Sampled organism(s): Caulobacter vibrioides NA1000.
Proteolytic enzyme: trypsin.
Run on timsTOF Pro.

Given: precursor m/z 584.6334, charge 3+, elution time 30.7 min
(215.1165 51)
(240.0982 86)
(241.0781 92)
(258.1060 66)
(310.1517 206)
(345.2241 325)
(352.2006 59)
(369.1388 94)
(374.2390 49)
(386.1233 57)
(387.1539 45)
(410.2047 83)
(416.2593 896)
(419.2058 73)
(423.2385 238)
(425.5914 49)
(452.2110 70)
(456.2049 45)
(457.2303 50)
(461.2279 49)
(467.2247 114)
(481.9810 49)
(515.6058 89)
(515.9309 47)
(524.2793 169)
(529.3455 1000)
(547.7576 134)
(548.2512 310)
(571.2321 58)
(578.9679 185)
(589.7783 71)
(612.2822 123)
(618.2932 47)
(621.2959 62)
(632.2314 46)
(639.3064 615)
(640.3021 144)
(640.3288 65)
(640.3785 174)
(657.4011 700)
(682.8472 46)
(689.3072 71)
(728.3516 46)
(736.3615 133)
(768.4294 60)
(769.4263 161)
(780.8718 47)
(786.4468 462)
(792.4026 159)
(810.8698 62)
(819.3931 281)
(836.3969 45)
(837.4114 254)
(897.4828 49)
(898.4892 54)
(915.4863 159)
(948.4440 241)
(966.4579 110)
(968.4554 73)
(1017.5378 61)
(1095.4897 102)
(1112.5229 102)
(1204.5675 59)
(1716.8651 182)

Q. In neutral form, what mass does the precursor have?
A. Taking the proton mass 1.00728 off the m/z and then multiplying by 3 gives 1750.878 Da.

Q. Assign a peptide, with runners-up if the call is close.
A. TAHLTDPTEEQLALGR (very high)

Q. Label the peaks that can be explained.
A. 529.3455: y(5); 416.2593: y(4); 657.4011: y(6); 639.3064: b(6); 786.4468: y(7); 345.2241: y(3); 548.2512: b(10)²⁺; 819.3931: b(8)-H2O; 837.4114: b(8); 948.4440: b(9)-H2O; 423.2385: b(4); 310.1517: b(3); 578.9679: p-NH3³⁺; 640.3785: y(6)-NH3; 524.2793: b(5); 769.4263: y(7)-NH3; 915.4863: y(8); 736.3615: b(7); 612.2822: b(11)²⁺; 467.2247: HLTD internal; 966.4579: b(9); 1095.4897: b(10); 240.0982: EQ-H2O internal; 410.2047: b(8)-H2O²⁺; 419.2058: b(8)²⁺; 258.1060: EQ internal; 621.2959: b(6)-H2O; 768.4294: y(7)-H2O; 352.2006: HLT internal; 898.4892: y(8)-H2O 13C; 215.1165: y(2)-NH3; 897.4828: y(8)-H2O; 780.8718: b(15)-NH3²⁺

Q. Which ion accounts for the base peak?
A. mz=529.3455; ion=y(5); description=the last 5 residues (LALGR), charge 1+

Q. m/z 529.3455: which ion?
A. m/z 529.3455, ion y(5), the last 5 residues (LALGR), charge 1+.

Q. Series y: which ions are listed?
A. y3, y4, y5, y6, y7 and y8.

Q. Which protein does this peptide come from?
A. BetA-family choline dehydrogenase (CCNA_01706, A0A0H3C822), residues 217 to 232.